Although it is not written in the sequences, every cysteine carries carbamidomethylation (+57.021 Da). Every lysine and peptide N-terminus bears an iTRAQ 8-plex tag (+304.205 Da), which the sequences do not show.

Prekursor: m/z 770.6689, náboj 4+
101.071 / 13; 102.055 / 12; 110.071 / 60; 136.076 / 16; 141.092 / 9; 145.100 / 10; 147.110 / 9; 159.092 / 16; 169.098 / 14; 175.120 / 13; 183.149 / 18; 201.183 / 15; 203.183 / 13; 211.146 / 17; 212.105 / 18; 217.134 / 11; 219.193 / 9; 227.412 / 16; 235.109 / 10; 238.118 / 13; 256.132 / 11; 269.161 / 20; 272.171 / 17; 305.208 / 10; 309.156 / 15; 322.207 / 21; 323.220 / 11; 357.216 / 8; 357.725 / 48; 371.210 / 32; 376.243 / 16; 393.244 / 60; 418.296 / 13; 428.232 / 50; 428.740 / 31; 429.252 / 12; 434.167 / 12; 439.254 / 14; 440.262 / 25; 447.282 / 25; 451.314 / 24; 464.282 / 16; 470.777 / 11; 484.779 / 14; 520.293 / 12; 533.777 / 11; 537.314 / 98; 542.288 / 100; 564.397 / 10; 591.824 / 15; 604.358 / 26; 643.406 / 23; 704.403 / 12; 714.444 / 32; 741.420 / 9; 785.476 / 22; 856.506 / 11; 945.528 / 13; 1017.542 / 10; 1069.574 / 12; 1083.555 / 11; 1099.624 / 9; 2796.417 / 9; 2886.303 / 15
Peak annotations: 175.12: y(1) +R, 272.17: y(2) +P, 440.26: y(4) +PA, 537.31: y(5) +P, 269.16: y(5) 2+, 376.24: b(1) +A, 447.28: b(2) +A, 643.41: b(4) +PV, 714.44: b(5) +A, 785.48: b(6) +A, 856.51: b(7) +A, 1099.62: b(10) +AAT, 520.29: y(5)-NH3, 434.17: internal DFGN, 439.25: internal PLLD
Suggested sequence: AAPVAAAAATPASAPLLDFGNDFVPPAPR
ID confidence: 0.90
Molecular formula: C134[13C]7H219N36[15N]O40 | Monoisotopic mass: 3078.6445 Da | Share of listed intensity explained: 27% | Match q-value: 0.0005 | Source protein: Reticulon (RTN4, A0A452DU29) | Position in protein: 63-91 | Precursor neutral mass: 3078.646 Da

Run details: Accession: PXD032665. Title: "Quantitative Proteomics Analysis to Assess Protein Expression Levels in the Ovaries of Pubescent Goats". Species: Capra hircus. Recorded for this sample: strain: Anhui white goat; material: ovary; itraq mix: prepubertal and pubertal ovaries. Proteolysis was carried out with trypsin. Analysis was carried out on Q Exactive HF.